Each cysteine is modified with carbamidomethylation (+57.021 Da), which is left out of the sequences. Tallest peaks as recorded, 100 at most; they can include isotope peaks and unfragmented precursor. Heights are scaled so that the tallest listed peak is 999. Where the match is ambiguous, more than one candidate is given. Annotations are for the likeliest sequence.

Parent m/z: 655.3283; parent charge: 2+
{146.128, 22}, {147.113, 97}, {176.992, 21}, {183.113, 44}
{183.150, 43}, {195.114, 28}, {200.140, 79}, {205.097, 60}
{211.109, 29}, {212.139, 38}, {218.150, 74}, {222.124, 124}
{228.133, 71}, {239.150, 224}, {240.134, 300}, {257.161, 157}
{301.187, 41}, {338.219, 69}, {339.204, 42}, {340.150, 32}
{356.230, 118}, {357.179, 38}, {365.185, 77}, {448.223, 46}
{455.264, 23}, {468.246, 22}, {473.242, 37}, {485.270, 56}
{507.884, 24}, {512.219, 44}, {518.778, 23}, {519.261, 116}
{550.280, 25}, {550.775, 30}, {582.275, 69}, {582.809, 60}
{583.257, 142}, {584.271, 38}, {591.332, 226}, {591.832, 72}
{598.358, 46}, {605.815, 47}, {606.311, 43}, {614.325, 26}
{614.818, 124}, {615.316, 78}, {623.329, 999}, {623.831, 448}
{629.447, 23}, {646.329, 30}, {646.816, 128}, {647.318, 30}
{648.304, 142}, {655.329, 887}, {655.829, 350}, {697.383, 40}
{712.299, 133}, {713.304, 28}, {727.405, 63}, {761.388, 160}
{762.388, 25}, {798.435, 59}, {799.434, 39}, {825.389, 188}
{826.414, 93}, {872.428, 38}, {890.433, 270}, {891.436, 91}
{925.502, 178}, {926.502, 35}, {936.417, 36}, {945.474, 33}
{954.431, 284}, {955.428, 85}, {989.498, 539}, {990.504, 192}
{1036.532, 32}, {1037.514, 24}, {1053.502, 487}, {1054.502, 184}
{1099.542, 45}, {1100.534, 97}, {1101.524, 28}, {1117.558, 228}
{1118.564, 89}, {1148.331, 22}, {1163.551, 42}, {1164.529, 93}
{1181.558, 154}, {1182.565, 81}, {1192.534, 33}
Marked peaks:
147.113	y1 +K
218.150	y2 +A
365.185	y3 +M[Oxidation]
512.219	y4 +M[Oxidation]
583.257	y5 +A
712.299	y6 +E
825.389	y7 +L
954.431	y8 +E
1053.502	y9 +V
1181.558	y10 +Q
257.161	b2 +KQ
356.230	b3 +V
485.270	b4 +E
598.358	b5 +L
727.405	b6 +E
798.435	b7 +A
945.474	b8 +M[Oxidation]
473.242	b8^2
1163.551	b10 +M[Oxidation]A
582.275	b10^2
200.140	y2-H2O
301.187	y3-CH4SO
448.223	y4-CH4SO
519.261	y5-CH4SO
648.304	y6-CH4SO
761.388	y7-CH4SO
890.433	y8-CH4SO
936.417	y8-H2O
989.498	y9-CH4SO
1117.558	y10-CH4SO
1164.529	y10-NH3
239.150	b2-H2O
240.134	b2-NH3
338.219	b3-H2O
339.204	b3-NH3
468.246	b4-NH3
1099.542	b10-CH4SO
623.329	p-CH4SO^2
646.329	p-H2O^2
646.816	p-NH3^2
655.329	p^2
228.133	internal-QV
357.179	internal-QVE
623.831	p-CH4SO^2 iso1
647.318	p-NH3^2 iso1
655.829	p^2 iso1
713.304	y6 iso1
762.388	y7-CH4SO iso1
799.434	b7 iso1
891.436	y8-CH4SO iso1
955.428	y8 iso1
990.504	y9-CH4SO iso1
1054.502	y9 iso1
1118.564	y10-CH4SO iso1
1182.565	y10 iso1
Candidate sequences:
1) KQVELEAM[Oxidation]M[Oxidation]AK (99%)
PTMs: oxidation on M8 and oxidation on M9
Chemical formula: C54H96N14O19S2
Monoisotopic mass: 1308.6418 Da
Mass error: +0.2 ppm
Bond coverage: 10 of 10
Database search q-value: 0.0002
Protein: CAHS8 (RvY_03957-1, A0A1D1UQN2)
Taxon: Ramazzottius varieornatus
Neutral mass: 1308.642 Da
Residues whose order the peaks leave open: none

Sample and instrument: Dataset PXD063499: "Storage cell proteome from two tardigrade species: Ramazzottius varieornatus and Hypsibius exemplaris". Organisms in this study: Ramazzottius varieornatus and Hypsibius exemplaris. Sample details: material: storage cells; treatment: starved 48 h. Peptides were produced with trypsin as the protease. Acquisition details: instrument Orbitrap Exploris 480, fragmentation HCD.